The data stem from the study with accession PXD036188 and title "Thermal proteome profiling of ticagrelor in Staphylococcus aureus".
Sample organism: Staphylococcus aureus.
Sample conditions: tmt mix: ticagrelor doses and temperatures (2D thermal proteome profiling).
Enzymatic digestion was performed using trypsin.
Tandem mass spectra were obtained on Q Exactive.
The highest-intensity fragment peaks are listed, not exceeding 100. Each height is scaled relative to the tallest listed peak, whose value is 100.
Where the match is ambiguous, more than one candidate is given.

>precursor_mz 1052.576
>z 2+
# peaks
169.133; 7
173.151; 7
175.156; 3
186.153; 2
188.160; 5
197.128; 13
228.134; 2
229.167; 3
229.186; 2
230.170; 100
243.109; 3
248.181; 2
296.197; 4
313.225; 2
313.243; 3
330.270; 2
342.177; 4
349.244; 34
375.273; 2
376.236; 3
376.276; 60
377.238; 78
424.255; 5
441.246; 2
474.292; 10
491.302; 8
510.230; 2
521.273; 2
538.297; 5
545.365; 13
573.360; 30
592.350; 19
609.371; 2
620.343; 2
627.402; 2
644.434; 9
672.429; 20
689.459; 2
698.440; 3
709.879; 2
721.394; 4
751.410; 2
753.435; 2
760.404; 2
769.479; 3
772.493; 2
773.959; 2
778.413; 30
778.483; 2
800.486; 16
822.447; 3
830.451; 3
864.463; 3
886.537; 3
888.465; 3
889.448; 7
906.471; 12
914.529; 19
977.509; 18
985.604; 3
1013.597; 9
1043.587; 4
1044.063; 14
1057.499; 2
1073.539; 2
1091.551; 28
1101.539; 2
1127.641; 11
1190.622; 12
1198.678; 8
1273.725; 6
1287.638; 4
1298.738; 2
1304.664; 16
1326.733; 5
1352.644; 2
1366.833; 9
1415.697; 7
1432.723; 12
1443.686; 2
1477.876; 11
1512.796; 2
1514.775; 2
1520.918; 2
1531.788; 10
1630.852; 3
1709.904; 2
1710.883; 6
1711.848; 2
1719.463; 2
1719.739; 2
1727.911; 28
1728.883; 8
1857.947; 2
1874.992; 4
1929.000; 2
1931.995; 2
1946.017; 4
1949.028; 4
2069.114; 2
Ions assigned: 376.276 y1 +K[TMT6plex] | 491.302 y2 +D | 592.350 y3 +T | 721.394 y4 +E | 778.413 y5 +G | 906.471 y6 +Q | 977.509 y7 +A | 1091.551 y8 +N | 1190.622 y9 +V | 1304.664 y10 +N | 1432.723 y11 +Q | 1531.788 y12 +V | 1630.852 y13 +V | 1727.911 y14 +P | 864.463 y14²⁺ | 377.238 b1 +[TMT6plex]-F | 474.292 b2 +P | 573.360 b3 +V | 672.429 b4 +V | 800.486 b5 +Q | 914.529 b6 +N | 1013.597 b7 +V | 1127.641 b8 +N | 1198.678 b9 +A | 1326.733 b10 +Q | 1512.796 b12 +GE | 1728.883 b14 +TD | 760.404 y5-H2O | 888.465 y6-H2O | 889.448 y6-NH3 | 1073.539 y8-H2O | 1287.638 y10-NH3 | 1415.697 y11-NH3 | 1514.775 y12-NH3 | 1709.904 y14-H2O | 1711.848 b14-NH3 | 349.244 a1 | 545.365 a3 | 644.434 a4 | 772.493 a5 | 886.537 a6 | 985.604 a7 | 1298.738 a10 | 1044.063 parent-NH3²⁺ | 169.133 int PV-CO | 197.128 int PV | 228.134 int VQ | 243.109 int QN | 296.197 int PVV | 342.177 int VQN | 424.255 int PVVQ | 441.246 int VVQN | 538.297 int PVVQN | 230.170 whole tag
Sequence: [TMT6plex]-FPVVQNVNAQGETDK[TMT6plex]
Match probability: 0.99
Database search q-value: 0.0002 | Precursor neutral mass: 2103.137 Da